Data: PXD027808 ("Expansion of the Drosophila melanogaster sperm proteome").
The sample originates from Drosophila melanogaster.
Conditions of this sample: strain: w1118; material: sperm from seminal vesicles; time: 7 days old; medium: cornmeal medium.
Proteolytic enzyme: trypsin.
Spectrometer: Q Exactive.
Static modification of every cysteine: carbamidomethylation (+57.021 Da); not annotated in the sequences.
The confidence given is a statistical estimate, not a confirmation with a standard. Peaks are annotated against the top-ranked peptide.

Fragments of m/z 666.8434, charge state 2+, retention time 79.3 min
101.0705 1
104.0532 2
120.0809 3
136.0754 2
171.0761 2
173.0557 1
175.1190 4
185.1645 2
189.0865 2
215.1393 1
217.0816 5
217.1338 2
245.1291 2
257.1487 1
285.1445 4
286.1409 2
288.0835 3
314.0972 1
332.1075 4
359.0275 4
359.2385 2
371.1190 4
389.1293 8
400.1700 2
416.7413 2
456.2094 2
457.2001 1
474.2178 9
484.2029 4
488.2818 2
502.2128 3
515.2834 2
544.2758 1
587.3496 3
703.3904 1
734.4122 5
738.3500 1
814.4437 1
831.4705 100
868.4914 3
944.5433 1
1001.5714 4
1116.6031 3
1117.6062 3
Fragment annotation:
* 175.1190 = y1 +R
* 359.2385 = y3 +AL
* 488.2818 = y4 +E
* 587.3496 = y5 +V
* 734.4122 = y6 +F
* 831.4705 = y7 +P
* 1001.5714 = y9 +GL
* 1116.6031 = y10 +D
* 217.0816 = b2 +TD
* 332.1075 = b3 +D
* 389.1293 = b4 +G
* 502.2128 = b5 +L
* 814.4437 = y7-NH3
* 314.0972 = b3-H2O
* 371.1190 = b4-H2O
* 484.2029 = b5-H2O
* 189.0865 = a2
* 474.2178 = a5
* 173.0557 = internal DG
* 217.1338 = internal PF-CO
* 245.1291 = internal PF
* 286.1409 = internal DGL
* 288.0835 = internal DDG
* 544.2758 = internal PFVEA
* 120.0809 = F immonium
* 1117.6062 = y10 iso1
Peptide: TDDGLPFVEALR, confident, 99%
PTMs: none
Theoretical neutral mass: 1331.6721 Da
Explained intensity: 85%
Bonds covered: 9 of 11
Measured neutral mass: 1331.672 Da
Stretches of unproven order: T1-D2, A10-L11